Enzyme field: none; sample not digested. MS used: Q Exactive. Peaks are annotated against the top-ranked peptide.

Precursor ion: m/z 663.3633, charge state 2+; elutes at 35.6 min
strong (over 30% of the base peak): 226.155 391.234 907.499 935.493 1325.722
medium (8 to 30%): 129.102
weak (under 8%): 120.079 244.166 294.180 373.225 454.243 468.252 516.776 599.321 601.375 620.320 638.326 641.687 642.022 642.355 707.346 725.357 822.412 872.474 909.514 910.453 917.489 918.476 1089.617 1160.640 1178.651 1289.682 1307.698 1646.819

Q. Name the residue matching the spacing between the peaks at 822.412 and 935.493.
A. With a residue mass of 113.084, leucine or isoleucine (L/I) matches the gap of 113.081.

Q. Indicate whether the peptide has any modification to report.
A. Nope.

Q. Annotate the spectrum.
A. 120.079 -> imm. F, 226.155 -> internal-PK, 294.180 -> y2+, 373.225 -> y3-H2O+, 391.234 -> y3+, 454.243 -> b4+, 468.252 -> b9++, 516.776 -> b10++, 601.375 -> y5+, 620.320 -> b6-H2O+, 638.326 -> b6+, 707.346 -> b7-H2O+, 725.357 -> b7+, 822.412 -> b8+, 907.499 -> a9+, 917.489 -> b9-H2O+, 918.476 -> b9-NH3+, 935.493 -> b9+, 1160.640 -> b11+, 1325.722 -> prec+

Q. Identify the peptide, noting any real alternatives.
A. APREPSSPLPKF (99%)

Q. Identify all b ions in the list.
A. b4, b6, b7, b8, b9, b10 and b11.